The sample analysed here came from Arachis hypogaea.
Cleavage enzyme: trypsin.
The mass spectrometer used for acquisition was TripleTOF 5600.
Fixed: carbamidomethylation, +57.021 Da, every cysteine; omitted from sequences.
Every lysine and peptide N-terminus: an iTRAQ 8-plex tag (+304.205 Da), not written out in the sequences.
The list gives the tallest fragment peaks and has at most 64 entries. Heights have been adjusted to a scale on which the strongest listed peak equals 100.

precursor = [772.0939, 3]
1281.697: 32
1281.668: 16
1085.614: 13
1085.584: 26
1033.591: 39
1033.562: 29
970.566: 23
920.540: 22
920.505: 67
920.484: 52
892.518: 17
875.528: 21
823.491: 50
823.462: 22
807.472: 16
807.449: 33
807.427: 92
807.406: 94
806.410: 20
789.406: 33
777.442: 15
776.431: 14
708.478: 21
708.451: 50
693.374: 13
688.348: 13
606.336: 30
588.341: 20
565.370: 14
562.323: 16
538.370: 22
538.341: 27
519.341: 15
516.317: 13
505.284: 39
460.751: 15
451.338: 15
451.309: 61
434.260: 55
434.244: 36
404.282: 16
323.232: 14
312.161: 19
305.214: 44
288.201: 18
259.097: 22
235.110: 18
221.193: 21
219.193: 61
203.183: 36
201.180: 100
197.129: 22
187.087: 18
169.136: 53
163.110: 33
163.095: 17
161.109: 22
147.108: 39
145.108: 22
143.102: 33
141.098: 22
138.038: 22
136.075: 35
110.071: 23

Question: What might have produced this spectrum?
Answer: EATSNLLPVN(deam)FN(deam)GLSK
Certainty: almost certain, 98%

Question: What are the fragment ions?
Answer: intact tag (305.21), b1 (434.26), y1 (451.31), b2 (505.28), y2 (538.34), b3-H2O (588.34), b3 (606.34), b4 (693.37), y4 (708.45), b5-H2O (789.41), b5 (807.41), y5 (823.49), b6 (920.51), y6 (970.57), b7 (1033.59), y7 (1085.58), y9 (1281.70)